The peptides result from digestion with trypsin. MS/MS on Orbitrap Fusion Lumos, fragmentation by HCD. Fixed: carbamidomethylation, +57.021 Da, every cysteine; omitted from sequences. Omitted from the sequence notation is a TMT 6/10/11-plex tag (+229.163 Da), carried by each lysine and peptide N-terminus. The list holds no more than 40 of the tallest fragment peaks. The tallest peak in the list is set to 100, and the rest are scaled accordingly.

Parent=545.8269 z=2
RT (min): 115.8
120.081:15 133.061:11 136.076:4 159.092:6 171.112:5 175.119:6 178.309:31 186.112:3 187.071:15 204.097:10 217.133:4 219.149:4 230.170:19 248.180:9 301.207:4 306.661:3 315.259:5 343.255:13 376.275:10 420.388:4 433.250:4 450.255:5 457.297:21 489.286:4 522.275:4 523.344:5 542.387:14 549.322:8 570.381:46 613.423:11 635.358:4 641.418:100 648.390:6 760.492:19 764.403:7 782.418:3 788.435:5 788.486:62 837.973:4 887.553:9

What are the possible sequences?
LNLAFVAN
Probability correct: 99%

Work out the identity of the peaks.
{"imm. F": 120.08, "y1": 133.06, "internal VA": 171.11, "y2-NH3": 187.07, "y2": 204.10, "cleaved tag": 230.17, "a1": 315.26, "b1": 343.26, "b2": 457.30, "a3": 542.39, "b3": 570.38, "a4": 613.42, "b4": 641.42, "a5": 760.49, "b5": 788.49, "b6": 887.55}

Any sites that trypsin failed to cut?
The peptide contains none.

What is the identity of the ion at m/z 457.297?
The signal at m/z 457.297 is annotated b2: the first 2 residues (LN), charge 1+.